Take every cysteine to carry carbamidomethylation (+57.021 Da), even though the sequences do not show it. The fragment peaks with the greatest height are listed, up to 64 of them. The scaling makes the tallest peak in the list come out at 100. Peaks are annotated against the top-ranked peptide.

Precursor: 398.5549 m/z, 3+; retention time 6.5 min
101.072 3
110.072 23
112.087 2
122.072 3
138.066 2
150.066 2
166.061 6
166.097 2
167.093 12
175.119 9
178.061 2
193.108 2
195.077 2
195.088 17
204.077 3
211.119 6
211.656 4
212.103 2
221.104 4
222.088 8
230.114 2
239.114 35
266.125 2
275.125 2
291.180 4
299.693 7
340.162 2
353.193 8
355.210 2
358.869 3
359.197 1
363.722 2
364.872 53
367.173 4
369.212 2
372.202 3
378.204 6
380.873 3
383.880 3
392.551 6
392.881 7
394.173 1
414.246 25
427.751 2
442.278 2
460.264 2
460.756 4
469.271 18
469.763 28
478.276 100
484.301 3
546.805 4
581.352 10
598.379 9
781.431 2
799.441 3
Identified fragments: 175.119 [y1+]; 598.379 [y5+]; 299.693 [y5++]; 363.722 [y6++]; 414.246 [y7++]; 478.276 [y8++]; 546.805 [y9++]; 364.872 [y9+++]; 239.114 [b2+]; 367.173 [b3+]; 484.301 [y4-NH3+]; 581.352 [y5-NH3+]; 291.180 [y5-NH3++]; 355.210 [y6-NH3++]; 469.271 [y8-H2O++]; 469.763 [y8-NH3++]; 221.104 [b2-H2O+]; 211.119 [a2+]; 392.551 [prec-H2O+++]; 392.881 [prec-NH3+++]; 212.103 [internal-QT-H2O]; 230.114 [internal-QT]; 266.125 [internal-HQ]; 101.072 [imm Q]; 110.072 [imm H]; 112.087 [imm R-NH3]
Possible peptides:
#1 THQTQPGIRR - 0.99
Mods: none | Explained intensity: 76% | Protein's organism: Homo sapiens

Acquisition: Sample organism: Homo sapiens. Experimental condition: strain: U2OS; material: cells; method: Q Exactive HF; fraction: F6. The digest was prepared with trypsin. The method of fragmentation was HCD.